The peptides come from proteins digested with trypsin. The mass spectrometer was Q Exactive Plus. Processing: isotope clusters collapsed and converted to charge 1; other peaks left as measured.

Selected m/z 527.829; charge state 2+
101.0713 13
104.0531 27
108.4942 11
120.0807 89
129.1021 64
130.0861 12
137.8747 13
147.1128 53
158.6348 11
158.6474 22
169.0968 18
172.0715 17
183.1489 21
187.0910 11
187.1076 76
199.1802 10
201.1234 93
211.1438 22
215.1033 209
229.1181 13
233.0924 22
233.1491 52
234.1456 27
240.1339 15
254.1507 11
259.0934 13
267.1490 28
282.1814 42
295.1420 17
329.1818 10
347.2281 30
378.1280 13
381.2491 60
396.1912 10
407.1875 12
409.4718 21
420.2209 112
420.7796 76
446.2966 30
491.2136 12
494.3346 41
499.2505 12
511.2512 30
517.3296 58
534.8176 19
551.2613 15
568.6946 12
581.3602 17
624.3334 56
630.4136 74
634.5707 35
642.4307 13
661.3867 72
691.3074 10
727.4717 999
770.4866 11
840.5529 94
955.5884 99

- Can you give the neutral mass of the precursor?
  1053.643 Da, the result of (m/z minus 1.00728) times 2.

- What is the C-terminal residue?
  Residue: lysine (K).

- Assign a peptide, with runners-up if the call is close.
  VDLPLAVLSK (confidence 0.99)

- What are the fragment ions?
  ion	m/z
y1 +K	147.1128
y2 +S	234.1456
y3 +L	347.2281
y4 +V	446.2966
y5 +A	517.3296
y6 +L	630.4136
y7 +P	727.4717
y8 +L	840.5529
y8++	420.7796
y9 +D	955.5884
b2 +VD	215.1033
y1-H2O	129.1021
y1-NH3	130.0861
a2	187.1076
int LP-CO	183.1489
int LS	201.1234
int LP	211.1438
int DL	229.1181
int PLA	282.1814
int PLAV	381.2491
int PLAVL	494.3346

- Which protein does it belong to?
  dCTP pyrophosphatase 1 (DCTPP1, Q9H773), residues 112 to 121.